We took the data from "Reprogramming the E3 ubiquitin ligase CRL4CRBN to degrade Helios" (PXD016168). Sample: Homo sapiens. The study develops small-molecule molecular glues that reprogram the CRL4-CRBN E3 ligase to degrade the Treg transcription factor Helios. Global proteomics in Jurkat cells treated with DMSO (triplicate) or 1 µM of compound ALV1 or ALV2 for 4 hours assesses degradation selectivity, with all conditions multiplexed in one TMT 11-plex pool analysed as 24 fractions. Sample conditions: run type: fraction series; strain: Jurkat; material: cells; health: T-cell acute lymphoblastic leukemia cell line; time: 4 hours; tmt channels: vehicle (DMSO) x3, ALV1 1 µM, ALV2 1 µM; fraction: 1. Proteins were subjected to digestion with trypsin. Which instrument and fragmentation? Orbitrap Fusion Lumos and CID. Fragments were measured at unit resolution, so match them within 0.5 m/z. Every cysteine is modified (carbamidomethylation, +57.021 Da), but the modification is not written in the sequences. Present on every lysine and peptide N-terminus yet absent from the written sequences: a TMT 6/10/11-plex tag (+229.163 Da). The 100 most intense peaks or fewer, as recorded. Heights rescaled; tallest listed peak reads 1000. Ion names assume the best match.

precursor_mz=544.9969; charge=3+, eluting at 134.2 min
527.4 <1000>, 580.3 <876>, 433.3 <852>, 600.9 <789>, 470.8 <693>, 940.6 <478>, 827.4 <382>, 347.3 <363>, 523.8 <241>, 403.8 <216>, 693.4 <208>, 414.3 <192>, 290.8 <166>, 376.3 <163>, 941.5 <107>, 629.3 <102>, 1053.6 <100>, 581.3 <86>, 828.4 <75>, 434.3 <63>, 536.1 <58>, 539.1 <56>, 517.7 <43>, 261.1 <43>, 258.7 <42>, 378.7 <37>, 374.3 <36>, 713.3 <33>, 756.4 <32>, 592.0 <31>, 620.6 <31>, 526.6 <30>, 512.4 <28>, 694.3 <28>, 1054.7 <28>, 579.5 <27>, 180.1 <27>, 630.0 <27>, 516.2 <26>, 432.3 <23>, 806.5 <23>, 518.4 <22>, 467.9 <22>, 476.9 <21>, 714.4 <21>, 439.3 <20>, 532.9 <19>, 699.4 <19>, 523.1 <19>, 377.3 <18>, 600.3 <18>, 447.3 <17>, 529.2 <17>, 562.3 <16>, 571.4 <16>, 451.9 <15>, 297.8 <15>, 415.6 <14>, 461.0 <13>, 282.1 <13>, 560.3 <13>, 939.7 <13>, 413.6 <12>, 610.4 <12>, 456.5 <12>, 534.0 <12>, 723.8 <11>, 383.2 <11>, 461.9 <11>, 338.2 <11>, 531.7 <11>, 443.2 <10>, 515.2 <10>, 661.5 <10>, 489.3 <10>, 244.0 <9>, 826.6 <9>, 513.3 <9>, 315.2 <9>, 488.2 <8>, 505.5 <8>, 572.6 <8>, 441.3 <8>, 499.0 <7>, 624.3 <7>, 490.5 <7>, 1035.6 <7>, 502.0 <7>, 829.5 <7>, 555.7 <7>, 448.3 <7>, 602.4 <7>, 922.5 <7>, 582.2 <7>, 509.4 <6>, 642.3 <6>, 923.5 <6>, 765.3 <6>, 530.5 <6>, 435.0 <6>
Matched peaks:
mz,ion
290.8,y3++
347.3,y4++
376.3,y1+
377.3,y1+ isotope
378.7,b5++
403.8,y5++
414.3,b6++
433.3,y2+
434.3,y2+ isotope
467.9,y7++
470.8,b7++
518.4,b8-H2O++
527.4,b8++
580.3,y3+
581.3,y3+ isotope
592.0,b9-H2O++
600.9,b9++
620.6,b10-H2O++
629.3,b10++
693.4,y4+
694.3,y4+ isotope
756.4,b5+
806.5,y5+
827.4,b6+
828.4,b6+ isotope
940.6,b7+
941.5,b7+ isotope
1053.6,b8+
1054.7,b8+ isotope
Candidate: LLDQGALLM[Oxidation]GK, probability 0.99
Modifications: oxidation on M9
Calculated monoisotopic mass: 1631.9686 Da
Backbone bonds with an ion: 7 of 10
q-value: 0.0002
Protein's organism: Homo sapiens
Observed mass: 1631.969 Da
Order taken from the database: L1-Q4